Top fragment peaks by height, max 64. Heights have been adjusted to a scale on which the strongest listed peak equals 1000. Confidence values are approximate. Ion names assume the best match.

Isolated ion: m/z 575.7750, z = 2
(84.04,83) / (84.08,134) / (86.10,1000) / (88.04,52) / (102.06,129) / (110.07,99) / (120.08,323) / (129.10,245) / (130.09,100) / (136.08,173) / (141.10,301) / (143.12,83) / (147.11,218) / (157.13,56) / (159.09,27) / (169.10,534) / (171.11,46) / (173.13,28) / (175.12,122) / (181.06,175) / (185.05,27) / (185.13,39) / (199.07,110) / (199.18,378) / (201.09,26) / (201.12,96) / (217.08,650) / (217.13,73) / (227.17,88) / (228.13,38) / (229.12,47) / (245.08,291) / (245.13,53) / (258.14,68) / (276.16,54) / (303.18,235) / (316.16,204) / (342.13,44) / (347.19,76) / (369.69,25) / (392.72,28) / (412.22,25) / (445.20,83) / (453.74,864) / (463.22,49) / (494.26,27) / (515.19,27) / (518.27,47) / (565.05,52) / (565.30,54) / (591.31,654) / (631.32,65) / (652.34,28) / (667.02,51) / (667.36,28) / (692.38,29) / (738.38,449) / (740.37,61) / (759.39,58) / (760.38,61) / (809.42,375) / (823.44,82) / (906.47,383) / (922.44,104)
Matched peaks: 453.74 [y8(2+)]; 591.31 [y5]; 217.08 [a2]; 169.10 [internal PA]; 738.38 [y6]; 906.47 [y8]; 809.42 [y7]; 120.08 [imm F]; 141.10 [internal PA-CO]; 245.08 [b2]; 129.10 [y1-H2O]; 147.11 [y1]; 316.16 [internal PAF]; 84.08 [imm K-NH3]; 102.06 [imm E]; 130.09 [y1-NH3]; 445.20 [internal EPAF]; 84.04 [imm E-H2O]; 347.19 [y3]; 217.13 [internal FP-CO]; 258.14 [y2-H2O]; 631.32 [internal PAFPFA]; 276.16 [y2]; 245.13 [internal FP]; 88.04 [a1]; 342.13 [b3]; 494.26 [y4]; 201.09 [internal AE]; 369.69 [y6(2+)]
Likeliest peptide: DEPAFPFAEK
Match confidence: confident, 99%
Alternatives: nothing close
Modified residues: none
Mass error: +1.0 ppm
Share of listed intensity explained: 64%
Backbone bonds with an ion: 8 of 9
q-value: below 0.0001
Protein: Short-chain dehydrogenase (A0A7M7TBH7)
Protein's organism: Nasonia vitripennis
Order not fixed by the main ion series: D1-E2

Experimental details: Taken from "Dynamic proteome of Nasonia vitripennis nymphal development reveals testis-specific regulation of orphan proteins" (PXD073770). Organism: Nasonia vitripennis. Proteolysis: trypsin. The instrument in this experiment was Q Exactive HF.